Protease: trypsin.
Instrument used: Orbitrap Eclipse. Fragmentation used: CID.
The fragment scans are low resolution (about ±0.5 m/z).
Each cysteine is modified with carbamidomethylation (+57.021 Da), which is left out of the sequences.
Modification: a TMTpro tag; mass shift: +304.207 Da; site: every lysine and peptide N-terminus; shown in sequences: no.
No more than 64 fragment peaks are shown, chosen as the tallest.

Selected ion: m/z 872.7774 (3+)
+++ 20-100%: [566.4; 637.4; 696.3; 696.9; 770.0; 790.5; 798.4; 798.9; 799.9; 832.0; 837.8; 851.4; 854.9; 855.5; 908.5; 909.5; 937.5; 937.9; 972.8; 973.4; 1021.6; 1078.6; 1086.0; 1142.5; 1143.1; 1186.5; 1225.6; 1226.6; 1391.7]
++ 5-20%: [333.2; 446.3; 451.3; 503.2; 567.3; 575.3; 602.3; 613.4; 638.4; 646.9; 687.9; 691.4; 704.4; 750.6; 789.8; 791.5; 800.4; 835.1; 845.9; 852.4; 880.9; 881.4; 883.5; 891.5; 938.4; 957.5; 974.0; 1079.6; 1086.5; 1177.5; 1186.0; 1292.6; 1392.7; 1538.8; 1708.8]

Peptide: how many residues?
Residue count: 22.

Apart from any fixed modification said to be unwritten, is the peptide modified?
No modifications to list.

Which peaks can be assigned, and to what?
y3 +SAR (333.2), y4 +L (446.3), y5 +E (575.3), y6 +E (704.4), y7 +F (851.4), y8 +G (908.5), y10 +GL (1078.6), y11 +F (1225.6), y11 2+ (613.4), y15 2+ (835.1), b4 (691.4), b5 +V (790.5), b6 +T (891.5), b10 (1292.6), b10 2+ (646.9), b11 +V (1391.7), b11 2+ (696.3), b12 +F (1538.8), b12 2+ (770.0), b13 2+ +G (798.4), b14 2+ +L (854.9), b15 2+ +G (883.5), b16 2+ +F (957.5), b18 2+ +EE (1086.0), b19 2+ +L (1143.1), b20 2+ +S (1186.5), y9 or b17 2+ (1021.6), b14 or y16-NH3 (1708.8), b5 isotope (791.5), y7 isotope (852.4), y8 isotope (909.5), y10 isotope (1079.6), y11 isotope (1226.6), b11 isotope (1392.7)

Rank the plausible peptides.
1) GTDLVTGNDDVFGLGFEELSAR | 99%

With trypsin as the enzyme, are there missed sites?
No.